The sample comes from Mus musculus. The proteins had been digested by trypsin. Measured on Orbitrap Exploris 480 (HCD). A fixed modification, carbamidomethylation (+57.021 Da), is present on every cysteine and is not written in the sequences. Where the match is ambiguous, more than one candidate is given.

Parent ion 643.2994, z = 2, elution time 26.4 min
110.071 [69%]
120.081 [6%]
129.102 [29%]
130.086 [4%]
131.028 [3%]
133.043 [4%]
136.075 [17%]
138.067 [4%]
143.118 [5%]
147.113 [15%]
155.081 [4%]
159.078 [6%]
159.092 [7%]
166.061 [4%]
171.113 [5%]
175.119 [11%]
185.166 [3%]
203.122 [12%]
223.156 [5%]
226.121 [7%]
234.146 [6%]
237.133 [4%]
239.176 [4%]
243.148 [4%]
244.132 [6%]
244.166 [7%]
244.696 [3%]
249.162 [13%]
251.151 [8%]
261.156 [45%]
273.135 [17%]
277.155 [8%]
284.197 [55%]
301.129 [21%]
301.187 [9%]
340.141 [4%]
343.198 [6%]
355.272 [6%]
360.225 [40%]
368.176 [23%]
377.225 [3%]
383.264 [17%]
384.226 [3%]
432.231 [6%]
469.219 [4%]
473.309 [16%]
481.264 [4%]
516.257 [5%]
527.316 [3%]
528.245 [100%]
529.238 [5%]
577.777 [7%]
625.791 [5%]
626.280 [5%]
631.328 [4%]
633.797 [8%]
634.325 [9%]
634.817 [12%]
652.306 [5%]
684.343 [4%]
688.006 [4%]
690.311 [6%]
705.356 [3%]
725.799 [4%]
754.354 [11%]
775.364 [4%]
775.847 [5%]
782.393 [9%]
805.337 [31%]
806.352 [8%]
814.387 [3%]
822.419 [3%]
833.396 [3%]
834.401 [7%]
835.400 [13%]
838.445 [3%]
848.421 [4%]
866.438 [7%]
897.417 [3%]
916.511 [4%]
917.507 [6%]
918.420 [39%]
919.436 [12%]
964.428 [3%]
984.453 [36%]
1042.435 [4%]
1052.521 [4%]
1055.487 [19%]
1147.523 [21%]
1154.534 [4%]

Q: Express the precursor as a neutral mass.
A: (m/z − 1.00728) × 2 = 1284.584 Da.

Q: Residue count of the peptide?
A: The peptide is 11 residues long.

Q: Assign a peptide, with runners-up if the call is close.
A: MVHIDEEMGPK [99%]

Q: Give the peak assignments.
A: 147.11 -> y1; 244.17 -> y2; 301.19 -> y3; 432.23 -> y4; 690.31 -> y6; 805.34 -> y7; 918.42 -> y8; 1055.49 -> y9; 528.25 -> y9++; 1154.53 -> y10; 577.78 -> y10++; 368.18 -> b3; 481.26 -> b4; 1042.44 -> b9; 129.10 -> y1-H2O; 130.09 -> y1-NH3; 203.12 -> a2; 110.07 -> immonium H

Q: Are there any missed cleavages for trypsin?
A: None were missed.